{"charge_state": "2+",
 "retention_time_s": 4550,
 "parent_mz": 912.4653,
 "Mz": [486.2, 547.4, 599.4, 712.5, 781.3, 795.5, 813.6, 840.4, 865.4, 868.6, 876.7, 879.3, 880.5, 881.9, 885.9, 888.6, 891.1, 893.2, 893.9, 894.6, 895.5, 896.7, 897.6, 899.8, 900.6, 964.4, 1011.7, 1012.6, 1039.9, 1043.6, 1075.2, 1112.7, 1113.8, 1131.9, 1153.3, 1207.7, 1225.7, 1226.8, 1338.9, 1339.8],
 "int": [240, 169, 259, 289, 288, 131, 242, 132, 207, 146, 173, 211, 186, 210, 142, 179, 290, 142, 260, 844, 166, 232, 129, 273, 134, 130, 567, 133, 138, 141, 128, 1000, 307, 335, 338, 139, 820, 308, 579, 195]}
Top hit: N[Deamidated]AADIILTDDSFSTIVK (prob. 0.85)
Theoretical neutral mass: 1822.9200 Da | Intensity explained: 54% | Bond coverage: 7 of 16 | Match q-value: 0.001 | Stretches of unproven order: N1-I5, S11-F12, S13-K17
What each peak is: 486.2 is b5 | 547.4 is y5 | 599.4 is b6 | 712.5 is b7 | 795.5 is b8-H2O | 813.6 is b8 | 896.7 is y8 | 897.6 is y8 M+1 | 1011.7 is y9 | 1012.6 is y9 M+1 | 1043.6 is b10 | 1112.7 is y10 | 1113.8 is y10 M+1 | 1207.7 is y11-H2O | 1225.7 is y11 | 1226.8 is y11 M+1 | 1338.9 is y12 | 1339.8 is y12 M+1

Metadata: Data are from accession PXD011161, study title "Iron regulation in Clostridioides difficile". In terms of species, the sample is from Clostridioides difficile 050-P50-2011. Conditions of this sample: material: cells (cytoplasmic proteome); genotype: wild type; treatment: high iron; dose: 15 µM iron; time: exponential growth phase; medium: Clostridium difficile minimal medium (CDMM). The protein sample was treated with trypsin for digestion. Instrument used: LTQ Orbitrap Elite. Fragmentation used: CID. Fragment masses are of low resolution, good to about 0.5 m/z.